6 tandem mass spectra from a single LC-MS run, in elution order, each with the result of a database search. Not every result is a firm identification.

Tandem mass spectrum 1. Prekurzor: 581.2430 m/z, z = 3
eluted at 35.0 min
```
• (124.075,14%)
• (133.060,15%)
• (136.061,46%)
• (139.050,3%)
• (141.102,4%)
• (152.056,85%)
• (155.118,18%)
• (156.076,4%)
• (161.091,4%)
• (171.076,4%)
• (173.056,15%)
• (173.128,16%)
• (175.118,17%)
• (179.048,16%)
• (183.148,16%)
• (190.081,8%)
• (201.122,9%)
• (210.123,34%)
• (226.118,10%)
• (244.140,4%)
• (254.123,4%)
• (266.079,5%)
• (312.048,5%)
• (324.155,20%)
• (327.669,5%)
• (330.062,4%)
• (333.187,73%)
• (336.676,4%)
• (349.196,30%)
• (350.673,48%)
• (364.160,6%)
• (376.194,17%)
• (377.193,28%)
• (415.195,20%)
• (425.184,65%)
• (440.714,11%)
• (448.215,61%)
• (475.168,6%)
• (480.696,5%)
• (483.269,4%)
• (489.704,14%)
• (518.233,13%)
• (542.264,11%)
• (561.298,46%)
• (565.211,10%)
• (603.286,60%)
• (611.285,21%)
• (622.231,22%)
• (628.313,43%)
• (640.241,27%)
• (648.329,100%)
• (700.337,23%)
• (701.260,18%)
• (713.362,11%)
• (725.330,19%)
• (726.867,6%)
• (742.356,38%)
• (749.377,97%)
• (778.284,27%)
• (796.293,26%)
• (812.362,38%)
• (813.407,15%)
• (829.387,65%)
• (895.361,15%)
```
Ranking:
- SRT[Phospho]ASGS[Phospho]SVTSLDGTR: 45%
- SRT[Phospho]ASGSS[Phospho]VTSLDGTR: 25%
- S[Phospho]RTASGS[Phospho]SVTSLDGTR: 10%
- SRTAS[Phospho]GS[Phospho]SVTSLDGTR: 5%
- something else: 15%
Ion assignments for the first candidate:
175.118 y1
244.140 b2
333.187 y3
448.215 y4
542.264 b6-H3PO4
561.298 y5
565.211 b5-H2O
622.231 b6-H2O
640.241 b6
648.329 y6
749.377 y7
796.293 b8-H3PO4
895.361 b9-H3PO4

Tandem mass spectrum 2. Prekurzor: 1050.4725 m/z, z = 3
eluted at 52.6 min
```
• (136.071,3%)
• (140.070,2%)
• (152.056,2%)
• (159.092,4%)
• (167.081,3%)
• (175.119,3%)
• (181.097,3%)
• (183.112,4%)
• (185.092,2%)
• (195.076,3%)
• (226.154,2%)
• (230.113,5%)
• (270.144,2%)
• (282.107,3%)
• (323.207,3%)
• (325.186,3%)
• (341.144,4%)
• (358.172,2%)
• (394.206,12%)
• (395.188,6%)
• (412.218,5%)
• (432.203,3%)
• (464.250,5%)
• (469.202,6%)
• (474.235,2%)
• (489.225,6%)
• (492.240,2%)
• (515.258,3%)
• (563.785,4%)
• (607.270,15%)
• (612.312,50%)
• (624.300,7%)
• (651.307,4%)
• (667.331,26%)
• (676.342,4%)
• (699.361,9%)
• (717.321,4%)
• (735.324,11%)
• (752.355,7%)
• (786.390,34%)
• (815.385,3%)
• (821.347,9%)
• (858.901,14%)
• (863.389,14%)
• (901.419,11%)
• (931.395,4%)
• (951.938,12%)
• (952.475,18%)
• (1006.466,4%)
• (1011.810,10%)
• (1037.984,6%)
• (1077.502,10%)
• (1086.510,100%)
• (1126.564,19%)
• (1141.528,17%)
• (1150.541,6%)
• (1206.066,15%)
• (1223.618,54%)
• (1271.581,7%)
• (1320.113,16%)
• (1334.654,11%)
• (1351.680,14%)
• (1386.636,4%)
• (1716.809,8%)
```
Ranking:
- QTLS[Phospho]PDQQPTAWSYDQPPKDSPLGPC[Carbamidomethyl]R: 98%
Ion assignments:
159.092 imm. W
167.081 internal SP-H2O
175.119 y1
185.092 internal SP
226.154 internal PK
230.113 b2
270.144 internal PTA
323.207 internal PPK
325.186 b3-H2O
341.144 internal PDQ
412.218 b4-H3PO4
432.203 y3
469.202 internal PDQQ
489.225 y4
515.258 y9^2+
563.785 y10^2+
612.312 y11^2+
624.300 b6-H3PO4
667.331 y12-H2O^2+
676.342 y12^2+
699.361 y6
752.355 b7-H3PO4
786.390 y7
815.385 y14^2+
858.901 y15^2+
901.419 y8
951.938 y16^2+
1037.984 y18^2+
1077.502 y19-H2O^2+
1086.510 y19^2+
1126.564 y10
1141.528 y20-H2O^2+
1150.541 y20^2+
1206.066 y21-NH3^2+
1223.618 y11
1334.654 y12-NH3
1351.680 y12
1716.809 y15

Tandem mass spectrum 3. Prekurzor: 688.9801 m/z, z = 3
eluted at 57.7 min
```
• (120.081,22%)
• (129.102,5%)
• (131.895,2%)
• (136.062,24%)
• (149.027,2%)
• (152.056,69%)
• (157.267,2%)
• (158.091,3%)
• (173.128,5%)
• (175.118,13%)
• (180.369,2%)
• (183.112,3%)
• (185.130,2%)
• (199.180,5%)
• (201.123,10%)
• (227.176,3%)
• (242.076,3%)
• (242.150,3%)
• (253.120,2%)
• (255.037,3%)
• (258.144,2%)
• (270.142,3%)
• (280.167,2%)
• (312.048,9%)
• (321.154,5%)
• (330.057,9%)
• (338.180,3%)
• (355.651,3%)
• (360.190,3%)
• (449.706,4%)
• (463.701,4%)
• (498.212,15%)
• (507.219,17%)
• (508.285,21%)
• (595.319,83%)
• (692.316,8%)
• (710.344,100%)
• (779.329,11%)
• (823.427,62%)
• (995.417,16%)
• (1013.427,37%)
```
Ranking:
- SS[Phospho]ISSHESFSILDSGIYR: 45%
- S[Phospho]SISSHESFSILDSGIYR: 25%
- SSISSHES[Phospho]FSILDSGIYR: 5%
- SSIS[Phospho]SHESFSILDSGIYR: 5%
- something else: 20%
Ion assignments for the first candidate:
120.081 imm. F
158.091 y1-NH3
173.128 internal IS-CO
175.118 y1
183.112 internal IS-H2O
199.180 internal IL-CO
201.123 internal IS
227.176 internal IL
255.037 b2
258.144 internal SGI
270.142 b3-H3PO4
321.154 y2-NH3
338.180 y2
508.285 y4
595.319 y5
710.344 y6
779.329 b14^2+
823.427 y7

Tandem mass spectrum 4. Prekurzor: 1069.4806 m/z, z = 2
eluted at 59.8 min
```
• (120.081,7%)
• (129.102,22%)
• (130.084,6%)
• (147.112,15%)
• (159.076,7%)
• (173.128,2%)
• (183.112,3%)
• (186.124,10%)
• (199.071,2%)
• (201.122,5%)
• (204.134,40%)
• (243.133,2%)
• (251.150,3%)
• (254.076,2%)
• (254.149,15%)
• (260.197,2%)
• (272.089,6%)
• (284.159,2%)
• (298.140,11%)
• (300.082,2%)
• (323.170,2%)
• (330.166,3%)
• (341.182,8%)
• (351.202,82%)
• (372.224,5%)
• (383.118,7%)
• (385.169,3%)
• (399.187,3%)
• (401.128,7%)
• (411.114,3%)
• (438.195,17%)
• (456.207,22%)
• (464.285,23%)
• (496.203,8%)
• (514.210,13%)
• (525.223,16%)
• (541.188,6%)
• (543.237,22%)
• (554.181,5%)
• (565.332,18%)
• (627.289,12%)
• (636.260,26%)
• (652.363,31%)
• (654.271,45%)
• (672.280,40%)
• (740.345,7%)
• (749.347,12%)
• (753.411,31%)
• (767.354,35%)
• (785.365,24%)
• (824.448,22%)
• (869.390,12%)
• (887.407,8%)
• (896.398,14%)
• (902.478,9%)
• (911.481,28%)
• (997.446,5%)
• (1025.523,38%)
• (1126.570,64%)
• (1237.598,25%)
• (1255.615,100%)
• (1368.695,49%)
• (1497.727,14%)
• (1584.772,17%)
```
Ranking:
- GTLS[Phospho]DSEIETNSATSTIFGK: 95%
Ion assignments:
120.081 imm. F
129.102 y1-H2O
130.084 y1-NH3
147.112 y1
159.076 b2
186.124 y2-H2O
204.134 y2
243.133 internal EI
254.149 b3-H2O
330.166 internal SEI
341.182 b4-H3PO4
351.202 y3
456.207 b5-H3PO4
464.285 y4
543.237 b6-H3PO4
554.181 b5
565.332 y5
652.363 y6
672.280 b7-H3PO4
753.411 y7
785.365 b8-H3PO4
824.448 y8
911.481 y9
1025.523 y10
1126.570 y11
1237.598 y12-H2O
1255.615 y12
1368.695 y13
1497.727 y14
1584.772 y15

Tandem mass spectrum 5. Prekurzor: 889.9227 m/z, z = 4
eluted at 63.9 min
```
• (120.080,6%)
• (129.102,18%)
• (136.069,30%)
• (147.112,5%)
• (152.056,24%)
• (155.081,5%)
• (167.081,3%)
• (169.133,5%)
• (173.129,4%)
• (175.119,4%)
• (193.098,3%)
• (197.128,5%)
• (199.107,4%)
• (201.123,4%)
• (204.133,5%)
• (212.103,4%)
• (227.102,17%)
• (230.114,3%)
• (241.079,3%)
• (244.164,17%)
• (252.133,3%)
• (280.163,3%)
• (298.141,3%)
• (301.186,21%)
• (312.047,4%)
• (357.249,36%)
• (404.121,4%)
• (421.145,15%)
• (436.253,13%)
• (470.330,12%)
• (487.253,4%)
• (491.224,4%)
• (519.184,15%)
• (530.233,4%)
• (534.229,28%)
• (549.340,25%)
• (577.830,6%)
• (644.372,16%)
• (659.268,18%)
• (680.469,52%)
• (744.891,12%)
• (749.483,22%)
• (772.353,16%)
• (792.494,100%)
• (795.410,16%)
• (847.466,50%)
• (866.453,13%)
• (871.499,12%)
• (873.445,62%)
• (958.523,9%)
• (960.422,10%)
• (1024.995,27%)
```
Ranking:
- SLS[Phospho]EMEIGMVVGGPEASAAATGGYGPVSGAVSGAKPGK: 80%
- S[Phospho]LSEMEIGMVVGGPEASAAATGGYGPVSGAVSGAKPGK: 10%
- something else: 10%
Ion assignments for the first candidate:
129.102 y1-H2O
147.112 y1
173.129 a2
201.123 b2
204.133 y2
212.103 internal GGP
230.114 internal ASA
298.141 internal PEA
301.186 y3
436.253 y10^2+
577.830 y13^2+
644.372 y7
659.268 b6-H3PO4
744.891 y17^2+
772.353 b7-H3PO4
795.410 y18^2+
866.453 y20^2+
871.499 y10
958.523 y11
960.422 b9-H3PO4

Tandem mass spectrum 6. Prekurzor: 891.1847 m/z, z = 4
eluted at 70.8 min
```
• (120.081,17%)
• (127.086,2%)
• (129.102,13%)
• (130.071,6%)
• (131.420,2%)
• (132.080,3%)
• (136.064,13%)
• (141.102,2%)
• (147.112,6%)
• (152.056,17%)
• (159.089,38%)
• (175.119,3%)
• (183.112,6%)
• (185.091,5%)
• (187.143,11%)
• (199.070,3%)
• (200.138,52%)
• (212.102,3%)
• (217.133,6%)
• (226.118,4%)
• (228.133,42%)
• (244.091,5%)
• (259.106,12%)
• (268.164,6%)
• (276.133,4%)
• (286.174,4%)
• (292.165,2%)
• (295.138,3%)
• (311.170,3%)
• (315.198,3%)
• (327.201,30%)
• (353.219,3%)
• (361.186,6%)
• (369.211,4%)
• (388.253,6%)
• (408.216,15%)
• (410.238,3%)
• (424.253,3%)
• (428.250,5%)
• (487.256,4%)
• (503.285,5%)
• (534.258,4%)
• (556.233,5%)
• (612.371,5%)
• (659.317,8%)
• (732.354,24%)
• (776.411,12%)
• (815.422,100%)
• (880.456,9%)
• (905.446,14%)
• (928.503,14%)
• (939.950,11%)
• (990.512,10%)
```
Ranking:
- NLVTLATATTDAAQTLALAQDHS[Phospho]MDIPSQDQLK: 80%
- something else: 20%
Ion assignments:
129.102 y1-H2O
147.112 y1
185.091 internal PS
200.138 a2
228.133 b2
244.091 internal QD
268.164 internal TLA-H2O
286.174 internal TLA
327.201 b3
388.253 y3
408.216 y7^2+
410.238 b4-H2O
428.250 b4
503.285 y4
556.233 internal PSQDQ
612.371 b6
815.422 y7
928.503 y8
939.950 y17-H3PO4^2+

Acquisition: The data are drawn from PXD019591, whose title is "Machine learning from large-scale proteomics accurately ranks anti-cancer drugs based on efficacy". Sample organism: Homo sapiens. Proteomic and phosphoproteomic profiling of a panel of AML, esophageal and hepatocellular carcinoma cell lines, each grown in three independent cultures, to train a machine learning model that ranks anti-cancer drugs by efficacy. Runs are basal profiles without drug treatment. Protease: trypsin. Note that the instrument was Q Exactive Plus.